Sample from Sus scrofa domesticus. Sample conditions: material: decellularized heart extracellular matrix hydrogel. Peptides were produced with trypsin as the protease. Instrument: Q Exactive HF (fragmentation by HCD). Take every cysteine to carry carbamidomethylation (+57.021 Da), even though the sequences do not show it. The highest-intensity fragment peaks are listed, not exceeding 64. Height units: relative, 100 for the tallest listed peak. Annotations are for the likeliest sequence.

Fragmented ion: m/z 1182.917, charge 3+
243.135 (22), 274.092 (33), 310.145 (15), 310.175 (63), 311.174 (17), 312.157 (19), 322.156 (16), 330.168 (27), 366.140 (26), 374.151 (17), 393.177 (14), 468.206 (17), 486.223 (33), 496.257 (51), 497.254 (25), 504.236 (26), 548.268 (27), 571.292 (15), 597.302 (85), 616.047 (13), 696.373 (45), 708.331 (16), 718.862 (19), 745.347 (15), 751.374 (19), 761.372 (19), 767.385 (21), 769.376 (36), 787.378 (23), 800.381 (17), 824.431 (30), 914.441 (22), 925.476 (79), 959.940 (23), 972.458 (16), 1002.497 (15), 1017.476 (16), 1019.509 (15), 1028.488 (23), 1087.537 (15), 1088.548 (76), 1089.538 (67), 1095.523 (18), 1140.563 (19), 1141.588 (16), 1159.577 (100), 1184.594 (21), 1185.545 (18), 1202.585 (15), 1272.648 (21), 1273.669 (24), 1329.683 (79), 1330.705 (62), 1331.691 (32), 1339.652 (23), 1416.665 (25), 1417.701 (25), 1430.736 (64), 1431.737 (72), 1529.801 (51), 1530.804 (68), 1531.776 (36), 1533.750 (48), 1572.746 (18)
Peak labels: 310.175 = y2+, 496.257 = y3+, 597.302 = y4+, 696.373 = y5+, 824.431 = y6+, 925.476 = y7+, 1088.548 = y8+, 1159.577 = y9+, 1272.648 = y10+, 1329.683 = y11+, 1430.736 = y12+, 1529.801 = y13+, 243.135 = b2+, 330.168 = b3+, 504.236 = b5+, 787.378 = b8+, 1017.476 = b10+, 1416.665 = b14+, 1141.588 = y9-H2O+, 571.292 = y9-H2O++, 312.157 = b3-H2O+, 486.223 = b5-H2O+, 769.376 = b8-H2O+, 1185.545 = b12-NH3+, 374.151 = int NCV, 393.177 = int YTQ, 1431.737 = y12+ 13C, 1530.804 = y13+ 13C
Possible identities:
1) IESSSPSVTEGQTLDLNCVVTGLAYTQVTWYK 0.99
Modified residues: only the fixed ones | Backbone bonds with an ion: 18 of 31 | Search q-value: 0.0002 | Neutral mass: 3545.729 Da